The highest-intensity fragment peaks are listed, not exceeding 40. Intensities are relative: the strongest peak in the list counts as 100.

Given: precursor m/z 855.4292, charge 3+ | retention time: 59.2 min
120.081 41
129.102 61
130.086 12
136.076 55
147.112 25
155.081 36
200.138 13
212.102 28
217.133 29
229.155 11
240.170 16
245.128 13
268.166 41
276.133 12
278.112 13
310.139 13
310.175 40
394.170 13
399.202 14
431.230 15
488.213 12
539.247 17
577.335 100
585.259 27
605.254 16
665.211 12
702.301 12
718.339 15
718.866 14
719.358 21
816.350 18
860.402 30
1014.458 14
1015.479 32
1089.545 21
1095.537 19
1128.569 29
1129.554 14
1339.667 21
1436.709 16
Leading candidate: AKPNPTEYNLPPFGGEFQPGLYK (confidence 0.90)
Molecular formula: C121H174N28O34 | Error: -3.5 ppm | Matched intensity: 77% | Bonds covered: 8 of 22 | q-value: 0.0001 | Termini: one end was not made by the enzyme | Order not fixed by the main ion series: A1-K2, P3-N9, P12-F13, G14-Q18, P19-L21
Matched peaks:
147.112	y1 +K
310.175	y2 +Y
577.335	y5 +PGL
1095.537	y10
1339.667	y12 +PF
1436.709	y13 +P
718.866	y13^2+
200.138	b2 +AK
1015.479	b9
1128.569	b10 +L
129.102	y1-H2O
130.086	y1-NH3
155.081	int. PG
212.102	int. PN
217.133	int. PF-CO
245.128	int. PF
268.166	int. PGL
276.133	int. FQ
278.112	int. YN
399.202	int. PPFG
431.230	int. PGLY
488.213	int. PFGGE
539.247	int. PNPTE
605.254	int. PTEYN
718.339	int. PTEYNL
120.081	Imm-F
136.076	Imm-Y

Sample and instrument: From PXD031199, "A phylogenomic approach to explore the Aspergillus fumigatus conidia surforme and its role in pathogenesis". The digest was prepared with trypsin. The instrument was Q Exactive HF.